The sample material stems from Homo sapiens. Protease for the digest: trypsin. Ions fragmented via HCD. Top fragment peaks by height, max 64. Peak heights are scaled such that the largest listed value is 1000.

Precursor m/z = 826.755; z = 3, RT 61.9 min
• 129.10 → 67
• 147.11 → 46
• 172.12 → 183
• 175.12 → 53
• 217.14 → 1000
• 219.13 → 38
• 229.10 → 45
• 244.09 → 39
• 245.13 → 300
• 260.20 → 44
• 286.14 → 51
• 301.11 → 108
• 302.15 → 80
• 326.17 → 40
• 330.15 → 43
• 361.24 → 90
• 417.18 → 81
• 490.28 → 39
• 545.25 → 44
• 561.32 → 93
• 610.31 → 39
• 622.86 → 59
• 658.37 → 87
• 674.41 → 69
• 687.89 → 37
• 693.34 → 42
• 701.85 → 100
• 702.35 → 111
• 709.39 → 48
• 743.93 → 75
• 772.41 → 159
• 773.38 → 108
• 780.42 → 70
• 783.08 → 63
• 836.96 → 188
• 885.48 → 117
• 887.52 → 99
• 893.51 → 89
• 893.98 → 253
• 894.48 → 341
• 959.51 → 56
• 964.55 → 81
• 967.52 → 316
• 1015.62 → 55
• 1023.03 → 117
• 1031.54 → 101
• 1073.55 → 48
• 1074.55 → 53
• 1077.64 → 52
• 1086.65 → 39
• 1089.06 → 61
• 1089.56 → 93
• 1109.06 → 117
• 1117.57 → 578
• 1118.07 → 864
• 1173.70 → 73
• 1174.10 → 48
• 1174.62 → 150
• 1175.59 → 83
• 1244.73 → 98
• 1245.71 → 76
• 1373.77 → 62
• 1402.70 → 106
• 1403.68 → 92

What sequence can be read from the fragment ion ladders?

The 3+ precursor at m/z 826.755 corresponds to a neutral mass of 2477.243 Da.

In the y series, reading runs from the C-terminus and begins at water plus a proton (19.018):
y1 147.11: +128.09 = K
y2 260.20: +113.09 = L/I
y3 361.24: +101.04 = T
y4 490.28: +129.04 = E
y5 561.32: +71.04 = A
y6 674.41: +113.09 = L/I
y8 887.52: +213.11 = a gap, perhaps G + R, or N + V
y9 1015.62: +128.10 = K
y10 1086.65: +71.03 = A
y11 1173.70: +87.05 = S
y12 1244.73: +71.03 = A
y13 1373.77: +129.04 = E
Subtracting the last y ion from MH+: 1104.48 = a gap, left open

The b series is read from the N-terminus and starts from a proton (1.007):
b2 245.13: +244.12 = a gap, perhaps F + P, or L/I + M
b3 302.15: +57.02 = G
b4 417.18: +115.03 = D
b5 545.25: +128.07 = Q

Given the precursor mass, the b ion at 545.25 and the y ion at 1373.77 break bonds that are 560.24 apart: a gap, left open

Reading, N- to C-terminus: [244.12]GDQ[560.24]EASAK[213.11]LAETLK (unresolved stretches are given as masses). Read L as L or I.

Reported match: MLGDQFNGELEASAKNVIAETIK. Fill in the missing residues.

The gap of 244.12 is ML, calculated 244.125.
The gap of 560.24 is FNGEL, calculated 560.259.
The gap of 213.11 is NV, calculated 213.111.
Peptide mass: 2477.247 Da (calculated).

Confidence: high, 99%
Fragment assignments: 147.11: y1 +K | 260.20: y2 +I | 361.24: y3 +T | 490.28: y4 +E | 561.32: y5 +A | 674.41: y6 +I | 887.52: y8 +NV | 1015.62: y9 +K | 1086.65: y10 +A | 1173.70: y11 +S | 1244.73: y12 +A | 622.86: y12++ | 1373.77: y13 +E | 743.93: y14++ +L | 836.96: y16++ +GE | 893.98: y17++ +N | 967.52: y18++ +F | 1031.54: y19++ +Q | 1089.06: y20++ +D | 1117.57: y21++ +G | 1174.10: y22++ +L | 783.08: y22+++ | 245.13: b2 +ML | 302.15: b3 +G | 417.18: b4 +D | 545.25: b5 +Q | 129.10: y1-H2O | 1023.03: y19-NH3++ | 1109.06: y21-NH3++ | 217.14: a2 | 244.09: internal DQ | 286.14: internal LGD | 301.11: internal GDQ | 894.48: y17++ M+1 | 1089.56: y20++ M+1 | 1118.07: y21++ M+1
Probable second peptide in the scan: IAPEVVGQVAIPMTGMINGNQAIR [z=3] - 175.12: y1 | 658.37: y6 | 772.41: y7 | 893.51: b9 | 964.55: b10 | 1073.55: y10 | 1077.64: b11 | 1402.70: y13